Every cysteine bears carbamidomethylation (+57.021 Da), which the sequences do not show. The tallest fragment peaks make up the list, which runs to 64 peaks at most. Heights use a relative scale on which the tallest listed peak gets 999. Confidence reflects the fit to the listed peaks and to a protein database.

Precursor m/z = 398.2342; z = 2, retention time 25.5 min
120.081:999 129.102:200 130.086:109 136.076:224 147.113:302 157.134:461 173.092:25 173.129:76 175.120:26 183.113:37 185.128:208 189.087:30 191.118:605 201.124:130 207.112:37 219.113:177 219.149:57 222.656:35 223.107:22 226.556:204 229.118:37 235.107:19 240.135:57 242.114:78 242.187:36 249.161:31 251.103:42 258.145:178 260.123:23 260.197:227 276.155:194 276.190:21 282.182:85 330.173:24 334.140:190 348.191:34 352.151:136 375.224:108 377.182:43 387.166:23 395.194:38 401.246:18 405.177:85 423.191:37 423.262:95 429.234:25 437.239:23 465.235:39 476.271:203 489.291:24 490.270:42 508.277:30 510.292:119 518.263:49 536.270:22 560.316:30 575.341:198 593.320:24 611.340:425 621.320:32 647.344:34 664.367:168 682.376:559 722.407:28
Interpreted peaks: 147.113 -> y1, 260.197 -> y2, 423.262 -> y3, 510.292 -> y4, 611.340 -> y5, 682.376 -> y6, 185.128 -> b2, 536.270 -> b5, 129.102 -> y1-H2O, 130.086 -> y1-NH3, 242.187 -> y2-H2O, 664.367 -> y6-H2O, 518.263 -> b5-H2O, 157.134 -> a2, 508.277 -> a5, 242.114 -> internal-ATS-H2O, 260.123 -> internal-ATS, 334.140 -> internal-TSY-H2O, 352.151 -> internal-TSY, 423.191 -> internal-ATSY, 465.235 -> internal-TSYL, 136.076 -> imm. Y
Ranked matches:
1. LATSYLK	75%
2. IATSYLK	25%
Mass alone cannot separate the I and L versions.
Measured neutral mass: 794.454 Da

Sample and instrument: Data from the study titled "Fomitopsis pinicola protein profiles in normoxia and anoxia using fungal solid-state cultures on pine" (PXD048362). The sample material stems from Fomitopsis pinicola. Proteins run briefly into SDS-PAGE, excised as a single band, trypsin digested; peptides analysed by LC-MS/MS on an Orbitrap (Q-Exactive HF / Exploris 480). Cleavage enzyme: trypsin. MS instrument: Orbitrap Exploris 480.